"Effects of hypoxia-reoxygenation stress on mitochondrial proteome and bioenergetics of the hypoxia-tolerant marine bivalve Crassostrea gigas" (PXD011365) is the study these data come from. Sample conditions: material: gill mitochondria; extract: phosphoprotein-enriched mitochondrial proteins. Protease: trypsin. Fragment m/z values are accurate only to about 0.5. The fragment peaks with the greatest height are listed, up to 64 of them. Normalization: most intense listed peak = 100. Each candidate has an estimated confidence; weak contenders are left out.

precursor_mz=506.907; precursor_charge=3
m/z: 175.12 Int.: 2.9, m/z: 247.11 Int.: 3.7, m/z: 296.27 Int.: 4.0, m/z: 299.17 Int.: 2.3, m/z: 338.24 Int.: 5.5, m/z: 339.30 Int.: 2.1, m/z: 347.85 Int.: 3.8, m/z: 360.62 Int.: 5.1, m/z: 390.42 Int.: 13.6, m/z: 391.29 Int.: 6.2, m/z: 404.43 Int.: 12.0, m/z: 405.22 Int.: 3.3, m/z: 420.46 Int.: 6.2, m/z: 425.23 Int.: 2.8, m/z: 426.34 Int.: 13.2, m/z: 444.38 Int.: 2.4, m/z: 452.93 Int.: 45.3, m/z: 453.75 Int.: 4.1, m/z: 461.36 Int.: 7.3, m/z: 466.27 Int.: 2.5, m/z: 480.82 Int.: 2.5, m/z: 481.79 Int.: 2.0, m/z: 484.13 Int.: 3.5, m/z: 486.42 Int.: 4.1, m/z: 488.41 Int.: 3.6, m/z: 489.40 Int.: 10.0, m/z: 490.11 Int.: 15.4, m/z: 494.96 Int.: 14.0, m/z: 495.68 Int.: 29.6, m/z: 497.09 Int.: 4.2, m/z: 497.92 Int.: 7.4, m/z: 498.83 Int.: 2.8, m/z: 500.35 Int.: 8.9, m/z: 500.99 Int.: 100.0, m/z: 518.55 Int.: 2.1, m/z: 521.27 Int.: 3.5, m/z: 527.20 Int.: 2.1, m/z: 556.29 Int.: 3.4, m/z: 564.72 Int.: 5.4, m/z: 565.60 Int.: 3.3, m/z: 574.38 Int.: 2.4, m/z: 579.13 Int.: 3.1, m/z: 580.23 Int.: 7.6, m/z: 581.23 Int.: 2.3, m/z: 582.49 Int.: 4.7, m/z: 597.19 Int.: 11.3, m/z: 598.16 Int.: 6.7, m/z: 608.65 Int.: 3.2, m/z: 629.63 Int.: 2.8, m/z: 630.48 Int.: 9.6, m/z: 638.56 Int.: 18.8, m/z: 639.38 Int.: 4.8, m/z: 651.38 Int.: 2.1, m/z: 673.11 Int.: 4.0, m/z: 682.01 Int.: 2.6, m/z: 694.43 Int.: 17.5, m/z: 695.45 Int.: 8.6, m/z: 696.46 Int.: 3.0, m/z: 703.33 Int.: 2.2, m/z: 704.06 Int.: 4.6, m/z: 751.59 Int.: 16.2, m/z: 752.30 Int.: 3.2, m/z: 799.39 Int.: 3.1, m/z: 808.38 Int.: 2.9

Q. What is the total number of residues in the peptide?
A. A total of 12 residues.

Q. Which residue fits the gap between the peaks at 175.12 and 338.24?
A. Delta = 163.12; match: tyrosine (Y) (residue mass 163.06).

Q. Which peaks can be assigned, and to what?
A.
y1 +R: 175.12
y2 +Y: 338.24
y3 +Q: 466.27
y5 +NN: 694.43
y7(2+) +PI: 452.93
y10(2+) +FSH: 638.56
y10(3+): 426.34
b5-18: 597.19
y6(2+) or b7-18(2+): 404.43
parent-18(3+): 500.99
y5 M+1: 695.45

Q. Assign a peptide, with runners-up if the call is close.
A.
#1 QDFSHPINNQYR (confidence 99%)

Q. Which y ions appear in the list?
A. y1, y2, y3, y5, y7 and y10.

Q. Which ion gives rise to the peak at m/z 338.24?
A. Peak at m/z 338.24, assigned y2: the last 2 residues (YR), charge 1+.

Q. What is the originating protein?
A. Syntaxin-binding protein 1 (A0A8W8LH53), residues 86 to 97; it is shared, with other genes numbering 3.

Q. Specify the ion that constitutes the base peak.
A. Identity of m/z 500.99: parent-18(3+) - the whole peptide after loss of water.